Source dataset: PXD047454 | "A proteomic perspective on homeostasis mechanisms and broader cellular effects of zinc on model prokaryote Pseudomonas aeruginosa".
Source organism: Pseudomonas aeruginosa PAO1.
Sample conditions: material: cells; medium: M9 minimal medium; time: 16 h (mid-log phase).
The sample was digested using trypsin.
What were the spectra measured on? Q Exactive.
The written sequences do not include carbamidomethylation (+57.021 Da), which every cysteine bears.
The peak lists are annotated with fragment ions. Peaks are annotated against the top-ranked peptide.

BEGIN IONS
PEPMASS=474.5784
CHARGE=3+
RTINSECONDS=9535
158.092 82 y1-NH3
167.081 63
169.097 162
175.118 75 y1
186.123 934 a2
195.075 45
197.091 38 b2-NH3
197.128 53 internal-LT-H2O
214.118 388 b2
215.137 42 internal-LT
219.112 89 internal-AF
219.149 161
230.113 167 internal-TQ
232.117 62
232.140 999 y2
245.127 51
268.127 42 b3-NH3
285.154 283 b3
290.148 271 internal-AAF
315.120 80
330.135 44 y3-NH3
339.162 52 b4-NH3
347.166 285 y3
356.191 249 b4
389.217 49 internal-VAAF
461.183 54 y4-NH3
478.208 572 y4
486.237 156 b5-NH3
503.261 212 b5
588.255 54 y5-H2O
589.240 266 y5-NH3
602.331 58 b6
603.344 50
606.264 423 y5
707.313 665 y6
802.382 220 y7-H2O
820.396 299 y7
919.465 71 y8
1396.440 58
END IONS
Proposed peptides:
#1 NVAAFVLTQMDGR, 99%
Mods: none; Matched intensity: 91%; Bond coverage: 11 of 12; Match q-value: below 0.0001; From protein: Cbb3-type cytochrome c oxidase subunit (ccoP1, Q9I3G5); Protein positions: 209-221; Observed mass: 1420.713 Da